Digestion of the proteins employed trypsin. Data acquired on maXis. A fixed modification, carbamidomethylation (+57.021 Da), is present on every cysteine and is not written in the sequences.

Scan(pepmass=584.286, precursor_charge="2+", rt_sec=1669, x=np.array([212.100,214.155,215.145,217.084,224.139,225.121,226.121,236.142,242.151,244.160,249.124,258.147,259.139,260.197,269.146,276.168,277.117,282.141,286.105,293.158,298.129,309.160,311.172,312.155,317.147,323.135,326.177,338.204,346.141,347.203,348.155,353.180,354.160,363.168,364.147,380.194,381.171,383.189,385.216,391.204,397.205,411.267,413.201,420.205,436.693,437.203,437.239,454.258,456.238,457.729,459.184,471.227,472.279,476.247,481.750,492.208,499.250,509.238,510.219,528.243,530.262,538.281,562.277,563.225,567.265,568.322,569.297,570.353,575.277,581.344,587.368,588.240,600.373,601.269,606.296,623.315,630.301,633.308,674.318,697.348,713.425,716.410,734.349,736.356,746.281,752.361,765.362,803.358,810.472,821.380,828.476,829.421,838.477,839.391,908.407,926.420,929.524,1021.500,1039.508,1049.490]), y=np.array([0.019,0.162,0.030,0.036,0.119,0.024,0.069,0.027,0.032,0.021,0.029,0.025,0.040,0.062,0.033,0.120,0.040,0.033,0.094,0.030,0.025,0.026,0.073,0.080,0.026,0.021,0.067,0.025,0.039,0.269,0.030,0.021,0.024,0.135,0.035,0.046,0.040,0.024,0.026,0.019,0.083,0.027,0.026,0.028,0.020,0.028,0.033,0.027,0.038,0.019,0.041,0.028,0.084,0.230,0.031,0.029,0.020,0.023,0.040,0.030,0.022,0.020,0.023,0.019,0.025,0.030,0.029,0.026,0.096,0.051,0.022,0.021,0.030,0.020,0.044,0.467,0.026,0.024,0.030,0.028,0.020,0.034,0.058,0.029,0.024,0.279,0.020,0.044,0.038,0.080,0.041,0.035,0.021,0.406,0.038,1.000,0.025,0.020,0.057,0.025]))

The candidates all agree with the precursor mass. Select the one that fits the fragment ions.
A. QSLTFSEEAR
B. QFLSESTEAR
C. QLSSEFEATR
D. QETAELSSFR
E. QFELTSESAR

Option: C; peptide: QLSSEFEATR.

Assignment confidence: almost certain
Assigned peaks:
- 926.420: y8
- 623.315: y5
- 839.391: y7
- 752.361: y6
- 347.203: y3
- 476.247: y4
- 214.155: a2
- 276.168: y2
- 224.139: b2-H2O
- 575.277: precursor-H2O^2
- 821.380: b7
- 311.172: b3-H2O
- 734.349: y6-H2O
- 1039.508: y9
- 803.358: b7-H2O
- 606.296: y5-NH3
- 259.139: y2-NH3
- 277.117: int EF
- 908.407: y8-H2O
- 217.084: int SE
- 242.151: b2
- 674.318: b6-H2O
- 348.155: int FEA
- 249.124: int EF-CO
- 420.205: y7^2
- 225.121: b2-NH3
- 1021.500: y9-H2O